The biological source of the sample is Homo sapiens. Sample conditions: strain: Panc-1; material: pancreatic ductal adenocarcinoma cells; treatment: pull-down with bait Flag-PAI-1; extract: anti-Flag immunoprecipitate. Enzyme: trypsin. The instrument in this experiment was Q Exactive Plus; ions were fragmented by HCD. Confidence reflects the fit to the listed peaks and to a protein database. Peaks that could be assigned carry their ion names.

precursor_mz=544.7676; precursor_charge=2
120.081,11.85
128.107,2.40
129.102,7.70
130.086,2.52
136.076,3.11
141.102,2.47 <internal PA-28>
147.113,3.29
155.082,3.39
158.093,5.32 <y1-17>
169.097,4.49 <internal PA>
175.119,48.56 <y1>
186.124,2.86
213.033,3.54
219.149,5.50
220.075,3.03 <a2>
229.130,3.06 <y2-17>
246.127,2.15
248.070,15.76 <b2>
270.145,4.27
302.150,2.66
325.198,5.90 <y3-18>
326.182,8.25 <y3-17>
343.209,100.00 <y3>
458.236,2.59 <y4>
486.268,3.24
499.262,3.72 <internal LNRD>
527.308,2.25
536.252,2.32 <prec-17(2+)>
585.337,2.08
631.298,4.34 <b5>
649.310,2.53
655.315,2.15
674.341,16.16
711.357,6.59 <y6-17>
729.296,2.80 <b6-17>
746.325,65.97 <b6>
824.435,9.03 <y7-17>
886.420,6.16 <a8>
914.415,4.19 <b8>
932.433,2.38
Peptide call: SC(+57.02)LNRDPAR
Certainty: 0.98
PTMs: carbamidomethylation on C2
Theoretical neutral mass: 1087.5193 Da
Precursor mass error: +1.3 ppm
Matched intensity: 78%
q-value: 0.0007
Protein match: Mitochondrial import inner membrane translocase subunit TIM50 (TIMM50, Q3ZCQ8)
Species: Homo sapiens
Observed mass: 1087.521 Da
Termini: one end was not made by the enzyme
Order taken from the database: S1-C2, L3-R5, P7-A8